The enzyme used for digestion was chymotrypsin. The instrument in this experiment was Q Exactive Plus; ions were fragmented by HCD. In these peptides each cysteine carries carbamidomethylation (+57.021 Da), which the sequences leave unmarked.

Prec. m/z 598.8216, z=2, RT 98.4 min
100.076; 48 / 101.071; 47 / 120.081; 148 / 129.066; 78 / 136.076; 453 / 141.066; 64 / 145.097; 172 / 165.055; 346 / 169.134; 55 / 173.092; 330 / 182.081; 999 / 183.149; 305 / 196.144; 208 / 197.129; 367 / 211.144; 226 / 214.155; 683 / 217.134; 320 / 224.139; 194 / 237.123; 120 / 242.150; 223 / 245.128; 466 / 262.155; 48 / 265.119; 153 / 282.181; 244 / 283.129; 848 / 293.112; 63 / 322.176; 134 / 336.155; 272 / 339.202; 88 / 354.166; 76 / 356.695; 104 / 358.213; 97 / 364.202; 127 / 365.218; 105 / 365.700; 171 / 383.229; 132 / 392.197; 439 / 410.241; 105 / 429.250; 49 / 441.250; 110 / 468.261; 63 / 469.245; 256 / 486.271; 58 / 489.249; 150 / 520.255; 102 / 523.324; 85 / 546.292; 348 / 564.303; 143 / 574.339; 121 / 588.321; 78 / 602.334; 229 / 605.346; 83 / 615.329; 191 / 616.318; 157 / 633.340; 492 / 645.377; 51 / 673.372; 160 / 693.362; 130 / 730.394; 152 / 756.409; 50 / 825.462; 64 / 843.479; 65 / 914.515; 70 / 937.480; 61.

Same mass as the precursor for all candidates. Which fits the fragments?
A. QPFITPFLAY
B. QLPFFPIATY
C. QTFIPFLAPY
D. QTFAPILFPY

Final answer: B, QLPFFPIATY.

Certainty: 99%
Peaks accounted for:
a1: 101.071
F immonium: 120.081
Y immonium: 136.076
int. AT-CO: 145.097
int. AT: 173.092
y1: 182.081
int. LP-CO: 183.149
int. LP: 211.144
a2: 214.155
int. PF-CO: 217.134
b2-H2O: 224.139
b2: 242.150
int. PF: 245.128
y2-H2O: 265.119
int. PIA: 282.181
y2: 283.129
b3-NH3: 322.176
y3-H2O: 336.155
b3: 339.202
y3: 354.166
int. LPF: 358.213
int. PIAT: 383.229
int. PFF: 392.197
int. FPIA: 429.250
b4-H2O: 468.261
b4-NH3: 469.245
b4: 486.271
int. PFFP: 489.249
y5-H2O: 546.292
y5: 564.303
int. PFFPI: 602.334
a5: 605.346
b5-H2O: 615.329
b5-NH3: 616.318
b5: 633.340
int. PFFPIA: 673.372
y6-H2O: 693.362
b6: 730.394
b7-H2O: 825.462
b7: 843.479
b8: 914.515
y8-H2O: 937.480